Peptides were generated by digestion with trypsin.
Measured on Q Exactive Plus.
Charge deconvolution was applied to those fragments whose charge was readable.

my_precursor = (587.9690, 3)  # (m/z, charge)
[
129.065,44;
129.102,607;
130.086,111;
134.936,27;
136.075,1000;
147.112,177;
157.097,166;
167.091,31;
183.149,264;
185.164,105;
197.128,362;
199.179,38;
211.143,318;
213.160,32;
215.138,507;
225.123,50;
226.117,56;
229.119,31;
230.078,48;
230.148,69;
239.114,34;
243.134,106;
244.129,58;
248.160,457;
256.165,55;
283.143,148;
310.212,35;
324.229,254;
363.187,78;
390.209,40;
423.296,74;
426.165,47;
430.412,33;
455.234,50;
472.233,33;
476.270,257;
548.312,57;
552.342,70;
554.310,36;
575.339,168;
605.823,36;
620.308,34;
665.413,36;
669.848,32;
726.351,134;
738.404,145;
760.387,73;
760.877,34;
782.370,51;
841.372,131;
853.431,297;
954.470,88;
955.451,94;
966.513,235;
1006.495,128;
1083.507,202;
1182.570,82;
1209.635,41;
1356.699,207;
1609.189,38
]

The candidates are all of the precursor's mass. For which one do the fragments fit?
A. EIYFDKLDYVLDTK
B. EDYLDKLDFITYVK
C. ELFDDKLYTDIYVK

The answer is A. Matched b and y ions: 13 for A, 1 for B and 5 for C.

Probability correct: 99%
Peak identities:
129.102: y1-H2O
130.086: y1-NH3
136.075: imm Y
147.112: y1
185.164: int(VL-CO)
213.160: int(VL)
215.138: a2
225.123: b2-H2O
229.119: int(LD)
230.148: y2-H2O
243.134: b2
244.129: int(DK)
248.160: y2
363.187: y3
426.165: int(YFD)
455.234: b7²⁺
476.270: y4
575.339: y5
669.848: y11-H2O²⁺
738.404: y6
760.387: y12²⁺
853.431: y7
966.513: y8
1006.495: b8-H2O
1209.635: y10
1356.699: y11